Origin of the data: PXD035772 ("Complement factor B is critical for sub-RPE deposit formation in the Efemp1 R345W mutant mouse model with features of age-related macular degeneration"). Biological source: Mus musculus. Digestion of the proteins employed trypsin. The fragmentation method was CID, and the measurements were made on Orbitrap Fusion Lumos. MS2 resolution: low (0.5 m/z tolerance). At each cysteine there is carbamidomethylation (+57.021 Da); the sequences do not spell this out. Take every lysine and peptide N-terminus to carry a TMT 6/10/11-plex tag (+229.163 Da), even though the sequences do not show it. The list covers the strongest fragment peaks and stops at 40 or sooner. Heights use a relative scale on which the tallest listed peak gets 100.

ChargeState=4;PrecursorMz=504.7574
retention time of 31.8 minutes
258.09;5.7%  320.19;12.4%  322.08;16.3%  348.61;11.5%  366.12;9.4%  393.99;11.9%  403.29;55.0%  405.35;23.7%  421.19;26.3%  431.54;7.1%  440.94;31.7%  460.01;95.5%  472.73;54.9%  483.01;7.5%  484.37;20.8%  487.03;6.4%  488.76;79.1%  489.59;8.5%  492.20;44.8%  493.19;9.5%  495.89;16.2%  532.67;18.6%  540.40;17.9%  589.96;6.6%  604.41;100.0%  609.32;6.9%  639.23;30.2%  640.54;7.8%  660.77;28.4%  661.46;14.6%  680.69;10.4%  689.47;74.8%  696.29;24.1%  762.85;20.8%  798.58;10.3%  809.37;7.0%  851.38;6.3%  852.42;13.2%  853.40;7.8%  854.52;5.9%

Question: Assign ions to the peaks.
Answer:
- 322.08: y2
- 421.19: y3
- 492.20: y4
- 639.23: y5
- 320.19: y5^2
- 696.29: y6
- 348.61: y6^2
- 809.37: y7
- 405.35: y7^2
- 540.40: b7^2
- 604.41: b8^2
- 660.77: b9^2
- 440.94: b9^3
- 689.47: b10^2
- 460.01: b10^3
- 762.85: b11^2
- 798.58: b12^2
- 532.67: b12^3
- 403.29: b8^3 or y3-18
- 493.19: y4+i

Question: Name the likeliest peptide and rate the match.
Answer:
- LYHHNNAQLGM[+15.9949]AVM[+15.9949]R - 0.99

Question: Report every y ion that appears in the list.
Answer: y2, y3, y4, y5, y6 and y7.

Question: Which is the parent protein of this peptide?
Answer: Histone-lysine N-methyltransferase Smyd1 (Smyd1, P97443), residues 384 to 398.

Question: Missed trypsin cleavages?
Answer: None.